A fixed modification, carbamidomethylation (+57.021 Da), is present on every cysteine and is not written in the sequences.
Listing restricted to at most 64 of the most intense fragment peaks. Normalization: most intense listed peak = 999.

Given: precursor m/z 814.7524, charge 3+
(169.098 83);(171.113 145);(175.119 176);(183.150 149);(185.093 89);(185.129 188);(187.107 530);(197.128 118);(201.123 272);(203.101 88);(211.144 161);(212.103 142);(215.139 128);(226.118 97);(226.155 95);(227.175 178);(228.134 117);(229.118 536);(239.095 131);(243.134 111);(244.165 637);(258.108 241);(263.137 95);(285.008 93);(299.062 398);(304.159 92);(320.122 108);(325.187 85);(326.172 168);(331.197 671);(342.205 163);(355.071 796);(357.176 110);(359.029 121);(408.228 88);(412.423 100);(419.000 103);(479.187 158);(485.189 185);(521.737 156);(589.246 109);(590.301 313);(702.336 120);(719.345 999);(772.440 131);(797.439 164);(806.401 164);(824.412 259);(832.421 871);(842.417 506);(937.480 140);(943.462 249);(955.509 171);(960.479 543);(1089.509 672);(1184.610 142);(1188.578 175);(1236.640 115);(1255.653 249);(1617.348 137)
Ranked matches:
* LGTDSPASILLDAVEQLEMQSPK (99%)
Modified residues: none; Precursor error: -0.2 ppm; Protein match: Probable vacuolar protein sorting-associated protein 16 homolog (SMACR_00085, A0A8S8ZK09); Organism: Sordaria macrospora; Order not shown by the fragments: L1-G2, T3-I9, L11-A13, M19-Q20, P22-K23
What each peak is: 719.345 y6 | 832.421 y7 | 1089.509 y9 | 331.197 y3 | 244.165 y2 | 960.479 y8 | 229.118 internal LD | 842.417 b9 | 590.301 y5 | 201.123 internal SI | 824.412 b9-H2O | 943.462 y8-NH3 | 258.108 internal EQ | 227.175 internal IL | 1188.578 y10 | 955.509 b10 | 171.113 b2 | 215.139 internal LE-CO | 1236.640 b13-H2O | 243.134 internal LE | 357.176 internal VEQ | 226.155 y2-H2O | 185.093 internal SP | 169.098 internal PA

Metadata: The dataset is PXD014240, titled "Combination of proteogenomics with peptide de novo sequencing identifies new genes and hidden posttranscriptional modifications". The biological source of the sample is Sordaria macrospora. The sample: strain: R19027 (wild type); genotype: wild type; genome: PRJNA391581; material: mycelium; time: 7 days; medium: BMM liquid medium; method: trypsin digestion, pH 8. Peptides were produced with trypsin as the protease.